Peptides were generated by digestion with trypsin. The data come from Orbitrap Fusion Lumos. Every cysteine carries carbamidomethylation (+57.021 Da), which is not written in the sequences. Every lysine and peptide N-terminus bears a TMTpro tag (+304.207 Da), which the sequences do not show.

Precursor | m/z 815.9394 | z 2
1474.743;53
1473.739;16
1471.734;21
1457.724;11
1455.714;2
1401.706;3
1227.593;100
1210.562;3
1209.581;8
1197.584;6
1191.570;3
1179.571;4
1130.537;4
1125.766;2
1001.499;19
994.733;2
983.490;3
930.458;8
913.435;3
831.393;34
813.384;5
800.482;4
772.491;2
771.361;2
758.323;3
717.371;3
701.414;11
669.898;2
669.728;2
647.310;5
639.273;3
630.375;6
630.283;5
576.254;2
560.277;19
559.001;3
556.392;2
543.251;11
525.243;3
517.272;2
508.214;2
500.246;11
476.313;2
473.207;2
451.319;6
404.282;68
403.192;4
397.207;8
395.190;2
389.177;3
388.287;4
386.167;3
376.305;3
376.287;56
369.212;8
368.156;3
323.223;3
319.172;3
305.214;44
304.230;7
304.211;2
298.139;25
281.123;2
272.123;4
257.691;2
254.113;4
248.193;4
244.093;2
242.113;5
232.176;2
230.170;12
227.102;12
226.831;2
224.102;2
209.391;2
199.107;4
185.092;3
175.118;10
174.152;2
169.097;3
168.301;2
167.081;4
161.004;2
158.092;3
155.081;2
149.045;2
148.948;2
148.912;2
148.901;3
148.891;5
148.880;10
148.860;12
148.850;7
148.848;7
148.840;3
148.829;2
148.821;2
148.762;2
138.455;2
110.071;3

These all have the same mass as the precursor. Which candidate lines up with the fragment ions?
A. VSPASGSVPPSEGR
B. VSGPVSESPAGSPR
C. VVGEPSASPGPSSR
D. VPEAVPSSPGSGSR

D
Tally of matched b and y ions: 3 for A, 3 for B, 3 for C and 13 for D.

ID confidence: confident, 99%
Peak identities: 155.081 is internal-PG, 158.092 is y1-17, 167.081 is internal-PS-18, 175.118 is y1, 185.092 is internal-PS, 199.107 is internal-PE-28, 224.102 is internal-SPG-18, 227.102 is internal-PE, 242.113 is internal-SPG, 254.113 is internal-PSS-18, 272.123 is internal-PSS, 298.139 is internal-PEA, 305.214 is tag ion, 319.172 is y3, 376.287 is a1, 386.167 is internal-PGSGS, 389.177 is y4-17, 397.207 is internal-PEAV, 404.282 is b1, 543.251 is y6-17, 560.277 is y6, 630.283 is y7-17, 630.375 is b3, 647.310 is y7, 701.414 is b4, 772.491 is a5, 800.482 is b5, 813.384 is y9-18, 831.393 is y9, 913.435 is y10-17, 930.458 is y10, 983.490 is y11-18, 1001.499 is y11, 1130.537 is y12, 1209.581 is y13-18, 1210.562 is y13-17, 1227.593 is y13